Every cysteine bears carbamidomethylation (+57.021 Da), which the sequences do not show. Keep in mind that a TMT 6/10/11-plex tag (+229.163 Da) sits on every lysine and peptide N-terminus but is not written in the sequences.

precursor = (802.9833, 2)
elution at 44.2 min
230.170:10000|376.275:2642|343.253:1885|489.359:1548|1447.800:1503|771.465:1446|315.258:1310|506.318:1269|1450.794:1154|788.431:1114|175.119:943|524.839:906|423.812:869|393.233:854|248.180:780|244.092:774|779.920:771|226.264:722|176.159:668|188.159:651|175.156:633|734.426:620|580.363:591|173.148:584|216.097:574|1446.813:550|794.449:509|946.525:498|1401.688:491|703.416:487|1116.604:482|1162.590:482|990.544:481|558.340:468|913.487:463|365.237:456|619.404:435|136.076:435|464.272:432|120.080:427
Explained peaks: 376.275 y1 +K, 489.359 y2 +L, 343.253 b1 +I, 558.340 b3 +NT, 1116.604 b9, 315.258 a1, 230.170 cleaved tag
Interpretation: INTATTVADLK [90%]
Precursor error: -1.9 ppm | Measured neutral mass: 1603.952 Da

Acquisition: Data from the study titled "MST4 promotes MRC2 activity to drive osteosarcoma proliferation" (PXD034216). Organism: Homo sapiens. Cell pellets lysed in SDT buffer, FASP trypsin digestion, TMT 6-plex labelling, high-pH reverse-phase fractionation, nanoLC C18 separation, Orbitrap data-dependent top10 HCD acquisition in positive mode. Experimental condition: strain: SaOS-2; material: osteosarcoma cells; tmt mix: MST4 overexpression and empty vector control, three replicates each. Digestion enzyme: trypsin. The mass spectrometer used was Orbitrap Fusion, with HCD as the fragmentation method.